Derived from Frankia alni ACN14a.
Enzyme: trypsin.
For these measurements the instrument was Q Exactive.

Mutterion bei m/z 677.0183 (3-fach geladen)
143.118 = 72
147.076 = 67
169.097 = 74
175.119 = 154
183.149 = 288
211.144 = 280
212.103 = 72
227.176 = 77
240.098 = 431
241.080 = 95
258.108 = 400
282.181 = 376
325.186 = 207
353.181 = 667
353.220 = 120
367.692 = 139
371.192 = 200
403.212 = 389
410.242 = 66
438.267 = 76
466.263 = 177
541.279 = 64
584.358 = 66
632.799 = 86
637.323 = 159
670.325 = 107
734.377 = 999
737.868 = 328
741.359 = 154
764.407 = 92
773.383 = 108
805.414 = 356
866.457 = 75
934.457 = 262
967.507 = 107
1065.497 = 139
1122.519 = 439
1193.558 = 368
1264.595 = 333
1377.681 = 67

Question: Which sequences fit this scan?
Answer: EQLLAPLAAGMEAPPHPMR
ID confidence: very high

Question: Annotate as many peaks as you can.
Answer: {"175.119": "y1 +R", "403.212": "y3 +PM", "637.323": "y5 +PH", "734.377": "y6 +P", "367.692": "y6++", "805.414": "y7 +A", "934.457": "y8 +E", "1065.497": "y9 +M", "1122.519": "y10 +G", "1193.558": "y11 +A", "1264.595": "y12 +A", "632.799": "y12++", "1377.681": "y13 +L", "737.868": "y14++ +P", "773.383": "y15++ +A", "258.108": "b2 +EQ", "371.192": "b3 +L", "240.098": "b2-H2O", "241.080": "b2-NH3", "353.181": "b3-H2O", "466.263": "b4-H2O", "169.097": "internal AP", "183.149": "internal PL-CO", "211.144": "internal PL", "227.176": "internal LL", "282.181": "internal LAP", "353.220": "internal APLA", "410.242": "internal PLAAG", "541.279": "internal PLAAGM"}

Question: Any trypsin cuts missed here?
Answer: None present.

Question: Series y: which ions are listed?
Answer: y1, y3, y5, y6, y7, y8, y9, y10, y11, y12, y13, y14 and y15.

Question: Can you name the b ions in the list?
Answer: b2 and b3.